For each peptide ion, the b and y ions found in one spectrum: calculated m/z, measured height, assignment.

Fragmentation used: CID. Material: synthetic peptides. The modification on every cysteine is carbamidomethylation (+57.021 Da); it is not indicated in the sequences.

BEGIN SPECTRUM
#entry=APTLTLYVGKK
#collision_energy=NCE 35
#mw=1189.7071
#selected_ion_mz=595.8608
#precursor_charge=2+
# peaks
1. 1119.677, 2 (y10+)
2. 1044.609, 11 (b10+)
3. 1022.624, 50 (y9+)
4. 921.577, 39 (y8+)
5. 916.514, 4 (b9+)
6. 859.492, 20 (b8+)
7. 808.493, 100 (y7+)
8. 760.424, 8 (b7+)
9. 707.445, 48 (y6+)
10. 560.342, 82 (y10++)
11. 522.808, 19 (b10++)
12. 511.816, 38 (y9++)
13. 484.277, 10 (b5+)
14. 461.292, 7 (y8++)
15. 431.298, 22 (y4+)
16. 404.750, 4 (y7++)
17. 383.229, 10 (b4+)
18. 354.226, 2 (y6++)
19. 332.229, 15 (y3+)
20. 297.684, 2 (y5++)
21. 275.208, 2 (y2+)
22. 270.145, 10 (b3+)
23. 169.097, 1 (b2+)
END SPECTRUM

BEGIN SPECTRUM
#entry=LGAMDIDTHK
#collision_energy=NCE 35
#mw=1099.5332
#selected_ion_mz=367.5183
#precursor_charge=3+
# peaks
1. 728.357, 2 (y6+)
2. 500.246, 6 (y4+)
3. 494.232, 100 (y9++)
4. 488.217, 9 (b5+)
5. 477.721, 3 (b9++)
6. 465.721, 19 (y8++)
7. 430.203, 5 (y7++)
8. 385.219, 3 (y3+)
9. 307.169, 24 (y5++)
10. 250.627, 1 (y4++)
11. 242.150, 1 (b3+)
12. 193.113, 2 (y3++)
13. 171.113, 4 (b2+)
14. 147.113, 1 (y1+)
END SPECTRUM

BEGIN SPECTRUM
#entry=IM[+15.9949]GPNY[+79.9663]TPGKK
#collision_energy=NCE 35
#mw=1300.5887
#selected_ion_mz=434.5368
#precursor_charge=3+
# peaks
1. 887.402, 2 (y7+)
2. 873.321, 5 (b7+)
3. 773.359, 11 (y6+)
4. 772.274, 11 (b6+)
5. 594.760, 51 (y10++)
6. 530.330, 13 (y5+)
7. 529.244, 9 (b5+)
8. 521.242, 73 (y9++)
9. 492.731, 11 (y8++)
10. 444.205, 3 (y7++)
11. 429.282, 100 (y4+)
12. 415.201, 13 (b4+)
13. 387.183, 22 (y6++)
14. 332.229, 5 (y3+)
15. 318.148, 4 (b3+)
16. 275.208, 2 (y2+)
17. 265.668, 8 (y5++)
18. 261.127, 14 (b2+)
19. 215.145, 12 (y4++)
20. 147.113, 3 (y1+)
END SPECTRUM

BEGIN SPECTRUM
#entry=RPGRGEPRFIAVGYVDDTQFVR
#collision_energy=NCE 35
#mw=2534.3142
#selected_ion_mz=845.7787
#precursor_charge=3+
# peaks
1. 1629.827, 2 (y14+)
2. 1482.759, 1 (y13+)
3. 1369.675, 2 (y12+)
4. 1298.638, 2 (y11+)
5. 1199.569, 5 (y10+)
6. 1190.114, 3 (y21++)
7. 1181.109, 5 (b21++)
8. 1166.654, 1 (b10+)
9. 1142.548, 2 (y9+)
10. 1141.587, 7 (y20++)
11. 1131.574, 2 (b20++)
12. 1113.077, 2 (y19++)
13. 1058.040, 1 (b19++)
14. 1035.026, 3 (y18++)
15. 1006.515, 2 (y17++)
16. 979.484, 3 (y8+)
17. 943.487, 22 (b17++)
18. 941.994, 100 (y16++)
19. 885.974, 24 (b16++)
20. 880.416, 2 (y7+)
21. 828.460, 12 (b15++)
22. 815.417, 4 (y14++)
23. 778.926, 2 (b14++)
24. 765.389, 29 (y6+)
25. 750.401, 2 (b7+)
26. 741.883, 3 (y13++)
27. 697.394, 2 (b13++)
28. 685.341, 1 (y12++)
29. 668.883, 3 (b12++)
30. 653.348, 14 (b6+)
31. 650.362, 40 (y5+)
32. 619.349, 3 (b11++)
33. 549.314, 1 (y4+)
34. 524.305, 5 (b5+)
35. 467.284, 2 (b4+)
36. 453.754, 2 (b8++)
37. 327.178, 1 (b6++)
38. 311.183, 2 (b3+)
39. 254.161, 1 (b2+)
END SPECTRUM

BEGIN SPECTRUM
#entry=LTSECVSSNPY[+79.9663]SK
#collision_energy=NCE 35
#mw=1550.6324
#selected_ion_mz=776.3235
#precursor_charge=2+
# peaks
1. 1405.534, 2 (b12+)
2. 1337.508, 12 (y11+)
3. 1318.502, 6 (b11+)
4. 1250.476, 3 (y10+)
5. 1121.433, 16 (y9+)
6. 1075.472, 2 (b10+)
7. 978.420, 27 (b9+)
8. 961.403, 31 (y8+)
9. 864.377, 5 (b8+)
10. 862.334, 93 (y7+)
11. 719.781, 8 (y12++)
12. 690.313, 23 (b6+)
13. 688.270, 25 (y5+)
14. 669.258, 23 (y11++)
15. 625.742, 2 (y10++)
16. 591.244, 3 (b5+)
17. 574.227, 100 (y4+)
18. 561.220, 4 (y9++)
19. 477.174, 5 (y3+)
20. 431.214, 3 (b4+)
21. 234.145, 2 (y2+)
END SPECTRUM

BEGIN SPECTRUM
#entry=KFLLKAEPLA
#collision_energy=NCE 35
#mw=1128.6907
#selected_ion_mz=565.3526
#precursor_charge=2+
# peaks
1. 1001.603, 55 (y9+)
2. 927.566, 4 (b8+)
3. 854.535, 33 (y8+)
4. 830.513, 26 (b7+)
5. 741.451, 15 (y7+)
6. 701.471, 5 (b6+)
7. 630.434, 8 (b5+)
8. 628.366, 14 (y6+)
9. 520.829, 100 (b9++)
10. 502.339, 15 (b4+)
11. 501.305, 3 (y9++)
12. 500.271, 3 (y5+)
13. 464.287, 8 (b8++)
14. 429.234, 2 (y4+)
15. 427.771, 1 (y8++)
16. 389.255, 4 (b3+)
17. 371.229, 4 (y7++)
18. 300.192, 17 (y3+)
19. 276.171, 5 (b2+)
20. 203.139, 2 (y2+)
END SPECTRUM

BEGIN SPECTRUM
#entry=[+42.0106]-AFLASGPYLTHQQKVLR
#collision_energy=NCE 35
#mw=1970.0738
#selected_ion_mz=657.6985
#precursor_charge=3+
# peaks
1. 929.520, 2 (y16++)
2. 855.986, 24 (y15++)
3. 799.444, 100 (y14++)
4. 763.926, 48 (y13++)
5. 720.410, 50 (y12++)
6. 691.899, 9 (y11++)
7. 643.425, 2 (y5+)
8. 532.277, 5 (b5+)
9. 505.299, 1 (y8++)
10. 445.245, 17 (b4+)
11. 374.207, 22 (b3+)
12. 261.123, 15 (b2+)
END SPECTRUM

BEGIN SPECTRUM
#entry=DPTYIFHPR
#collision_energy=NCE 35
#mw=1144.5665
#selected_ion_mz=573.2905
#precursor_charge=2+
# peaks
1. 971.462, 1 (b8+)
2. 933.494, 4 (y7+)
3. 874.409, 9 (b7+)
4. 832.446, 14 (y6+)
5. 737.350, 6 (b6+)
6. 669.383, 27 (y5+)
7. 590.282, 9 (b5+)
8. 556.299, 34 (y4+)
9. 515.777, 100 (y8++)
10. 486.235, 1 (b8++)
11. 477.198, 6 (b4+)
12. 467.251, 10 (y7++)
13. 416.727, 5 (y6++)
14. 409.231, 13 (y3+)
15. 314.135, 5 (b3+)
16. 272.172, 14 (y2+)
17. 213.087, 2 (b2+)
18. 175.119, 2 (y1+)
END SPECTRUM

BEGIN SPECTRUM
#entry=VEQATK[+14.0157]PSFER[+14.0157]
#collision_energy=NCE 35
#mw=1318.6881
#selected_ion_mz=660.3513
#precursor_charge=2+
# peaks
1. 1131.568, 26 (b10+)
2. 1091.584, 6 (y9+)
3. 963.526, 15 (y8+)
4. 892.489, 24 (y7+)
5. 855.457, 1 (b8+)
6. 791.441, 18 (y6+)
7. 671.372, 3 (b6+)
8. 649.330, 74 (y5+)
9. 610.817, 17 (y10++)
10. 566.288, 2 (b10++)
11. 552.278, 7 (y4+)
12. 546.296, 100 (y9++)
13. 529.262, 10 (b5+)
14. 501.766, 6 (b9++)
15. 482.267, 12 (y8++)
16. 465.246, 3 (y3+)
17. 446.748, 6 (y7++)
18. 428.214, 6 (b4+)
19. 396.224, 3 (y6++)
20. 384.716, 2 (b7++)
21. 357.177, 9 (b3+)
22. 325.169, 1 (y5++)
23. 318.177, 5 (y2+)
24. 229.118, 3 (b2+)
25. 189.135, 6 (y1+)
END SPECTRUM

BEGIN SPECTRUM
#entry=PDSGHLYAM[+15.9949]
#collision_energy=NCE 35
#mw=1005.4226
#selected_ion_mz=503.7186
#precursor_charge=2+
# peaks
1. 909.377, 5 (y8+)
2. 841.384, 27 (b8+)
3. 794.350, 12 (y7+)
4. 770.347, 25 (b7+)
5. 707.318, 3 (y6+)
6. 650.297, 2 (y5+)
7. 607.283, 100 (b6+)
8. 513.238, 8 (y4+)
9. 494.199, 37 (b5+)
10. 421.196, 32 (b8++)
11. 400.154, 25 (y3+)
12. 385.677, 3 (b7++)
13. 357.140, 1 (b4+)
14. 304.145, 2 (b6++)
15. 300.119, 20 (b3+)
16. 237.090, 18 (y2+)
17. 213.087, 7 (b2+)
18. 166.053, 23 (y1+)
END SPECTRUM